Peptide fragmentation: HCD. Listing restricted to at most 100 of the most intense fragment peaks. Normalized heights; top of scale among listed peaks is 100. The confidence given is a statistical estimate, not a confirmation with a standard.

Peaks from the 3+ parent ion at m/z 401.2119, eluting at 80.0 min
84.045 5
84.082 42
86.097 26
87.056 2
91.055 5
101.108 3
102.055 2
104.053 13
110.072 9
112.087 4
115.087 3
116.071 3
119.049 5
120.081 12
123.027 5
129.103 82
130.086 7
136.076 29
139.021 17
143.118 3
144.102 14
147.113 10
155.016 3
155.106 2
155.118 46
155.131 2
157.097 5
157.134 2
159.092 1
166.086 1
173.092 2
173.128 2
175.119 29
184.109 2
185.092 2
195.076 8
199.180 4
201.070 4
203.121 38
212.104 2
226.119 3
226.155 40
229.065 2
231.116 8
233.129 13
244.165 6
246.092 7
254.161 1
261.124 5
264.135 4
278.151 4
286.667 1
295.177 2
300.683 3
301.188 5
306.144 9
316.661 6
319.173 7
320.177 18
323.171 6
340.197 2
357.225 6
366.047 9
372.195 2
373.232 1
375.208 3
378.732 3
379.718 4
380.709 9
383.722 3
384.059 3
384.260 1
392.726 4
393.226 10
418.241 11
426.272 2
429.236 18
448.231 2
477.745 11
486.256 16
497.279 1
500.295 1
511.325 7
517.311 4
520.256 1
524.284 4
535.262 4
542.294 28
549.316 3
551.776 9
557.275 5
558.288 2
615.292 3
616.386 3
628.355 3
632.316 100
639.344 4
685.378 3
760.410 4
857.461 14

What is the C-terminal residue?
Arginine (R)

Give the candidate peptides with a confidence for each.
VMNPKPSSWR, almost certain

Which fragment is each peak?
632.316: y(5) | 84.082: imm(K-NH3) | 203.121: a(2) | 175.119: y(1) | 429.236: y(7)++ | 486.256: y(8)++ | 857.461: y(7) | 104.053: imm(M) | 477.745: y(8)-NH3++ | 380.709: y(6)++ | 551.776: y(9)++ | 231.116: b(2) | 316.661: y(5)++ | 760.410: y(6) | 112.087: imm(R-NH3) | 535.262: y(4) | 101.108: imm(K) | 615.292: y(5)-NH3 | 372.195: y(6)-NH3++ | 340.197: int(NPK) | 87.056: imm(N) | 448.231: y(3) | 159.092: imm(W)

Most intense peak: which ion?
The peak at m/z 632.316 is y(5): the last 5 residues (PSSWR), charge 1+.